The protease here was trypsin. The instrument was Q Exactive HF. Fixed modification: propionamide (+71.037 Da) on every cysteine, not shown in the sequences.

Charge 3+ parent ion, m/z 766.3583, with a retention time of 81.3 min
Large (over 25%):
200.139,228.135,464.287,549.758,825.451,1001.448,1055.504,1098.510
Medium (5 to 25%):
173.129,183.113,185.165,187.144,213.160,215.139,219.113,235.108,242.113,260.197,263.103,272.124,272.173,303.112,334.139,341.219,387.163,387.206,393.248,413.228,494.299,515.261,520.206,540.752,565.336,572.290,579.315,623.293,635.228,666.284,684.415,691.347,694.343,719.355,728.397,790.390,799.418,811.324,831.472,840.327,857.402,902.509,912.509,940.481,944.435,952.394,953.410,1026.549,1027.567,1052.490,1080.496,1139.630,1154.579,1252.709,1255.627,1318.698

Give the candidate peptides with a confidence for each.
VLCQGFAFDFPGSYDDGFLK (very high)

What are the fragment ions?
185.17 = a(2), 213.16 = b(2), 219.11 = internal FA, 235.11 = internal FD-28, 242.11 = internal PGS, 260.20 = y(2), 263.10 = internal FD, 303.11 = internal CQ, 334.14 = internal AFD, 387.21 = b(3), 464.29 = y(4), 515.26 = b(4), 520.21 = internal PGSYD, 540.75 = y(10)-18^2+, 549.76 = y(10)^2+, 572.29 = b(5), 579.32 = y(5), 623.29 = y(11)^2+, 635.23 = internal PGSYDD, 694.34 = y(6), 719.36 = b(6), 790.39 = b(7), 857.40 = y(7), 944.44 = y(8), 1052.49 = b(9), 1080.50 = y(10)-18, 1098.51 = y(10)
Looks chimeric with: NIILEEGKEILVGDVGQTVDDPYATFVK [z=4] - 228.14 = b(2), 341.22 = b(3), 393.25 = y(3), 494.30 = y(4), 565.34 = y(5), 728.40 = y(6), 825.45 = y(7), 940.48 = y(8), 1026.55 = b(9), 1055.50 = y(9), 1139.63 = b(10), 1154.58 = y(10), 1252.71 = b(11), 1255.63 = y(11)